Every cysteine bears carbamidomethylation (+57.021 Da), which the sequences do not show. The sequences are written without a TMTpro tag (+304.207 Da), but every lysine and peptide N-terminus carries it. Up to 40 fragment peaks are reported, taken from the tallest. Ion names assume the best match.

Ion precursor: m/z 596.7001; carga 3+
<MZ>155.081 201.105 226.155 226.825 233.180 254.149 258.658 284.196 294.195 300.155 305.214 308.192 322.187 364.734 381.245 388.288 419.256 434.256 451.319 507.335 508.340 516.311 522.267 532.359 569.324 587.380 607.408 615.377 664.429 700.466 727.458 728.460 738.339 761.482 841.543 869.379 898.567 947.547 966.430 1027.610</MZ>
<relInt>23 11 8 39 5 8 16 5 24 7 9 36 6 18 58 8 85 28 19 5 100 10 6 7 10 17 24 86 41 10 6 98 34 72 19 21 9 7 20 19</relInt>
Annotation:
155.081,PG internal
254.149,PGV internal
284.196,LIG internal
300.155,IGE internal
305.214,intact tag
381.245,y5++
419.256,b1
451.319,y1
508.340,y2
516.311,b2
587.380,a3
607.408,y3
615.377,b3
664.429,y4
700.466,a4
728.460,b4
761.482,y5
841.543,b5
898.567,b6
947.547,y7
1027.610,b7
Peptide matches:
  NPVLIGEPGVGK 99%
PTMs: only the fixed ones
Molecular formula: C69[13C]14H140N16[15N]4O22
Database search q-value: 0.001
Source protein: Chaperone protein ClpB (clpB, Q6MIV0)
Neutral mass: 1787.078 Da
Termini: one end was not made by the enzyme

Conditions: Digestion protease: trypsin. Instrument for these spectra: Orbitrap Fusion Lumos.